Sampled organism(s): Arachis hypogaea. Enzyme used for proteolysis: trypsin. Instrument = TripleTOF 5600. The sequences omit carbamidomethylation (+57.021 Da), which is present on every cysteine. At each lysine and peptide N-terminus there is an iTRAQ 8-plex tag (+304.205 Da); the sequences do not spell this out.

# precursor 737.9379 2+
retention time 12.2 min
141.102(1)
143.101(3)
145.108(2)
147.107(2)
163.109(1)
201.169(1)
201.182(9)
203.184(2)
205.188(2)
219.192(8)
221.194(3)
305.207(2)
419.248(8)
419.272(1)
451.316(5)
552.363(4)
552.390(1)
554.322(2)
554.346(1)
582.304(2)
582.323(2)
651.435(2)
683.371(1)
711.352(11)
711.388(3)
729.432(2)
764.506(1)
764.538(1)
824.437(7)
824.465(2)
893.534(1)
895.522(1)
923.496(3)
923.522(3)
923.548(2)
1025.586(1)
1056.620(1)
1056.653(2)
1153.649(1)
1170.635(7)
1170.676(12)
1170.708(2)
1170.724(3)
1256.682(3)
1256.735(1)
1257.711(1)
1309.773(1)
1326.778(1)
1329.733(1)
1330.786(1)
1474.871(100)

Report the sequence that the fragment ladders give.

The precursor at m/z 737.9379 with charge 2+ has a neutral mass of 1473.861 Da.

y series from the C-terminal end, starting value H2O + H+ (19.018):
y1 451.316: +432.298 = K(+304.21)
y2 552.363: +101.047 = T
y3 651.435: +99.072 = V
y4 764.506: +113.071 = L/I
y6 1056.620: +292.114 = a gap consistent with E + Y
Last y ion to whole peptide (MH+): 418.25 = N with the terminal +304.21

b series (read from the N-terminus; start 1.007, a proton):
b1 419.248: +418.241 = N with the terminal +304.21
b2 582.323: +163.075 = Y
b3 711.352: +129.029 = E
b4 824.437: +113.085 = L/I
b5 923.522: +99.085 = V
Subtract the last b ion from the whole peptide (MH+, less water): 533.34 = a gap consistent with K(+304.21) + T

The match is NYELVTK (calculated mass 1473.865 Da). These steps cannot tell L from I.

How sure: 0.99
Identified fragments: b1 (419.248), y1 (451.316), y2 (552.363), a2 (554.322), b2 (582.323), y3 (651.435), a3 (683.371), b3 (711.352), p-NH3 2+ (729.432), y4 (764.506), b4 (824.437), b5 (923.522), y6 (1056.620), p (1474.871)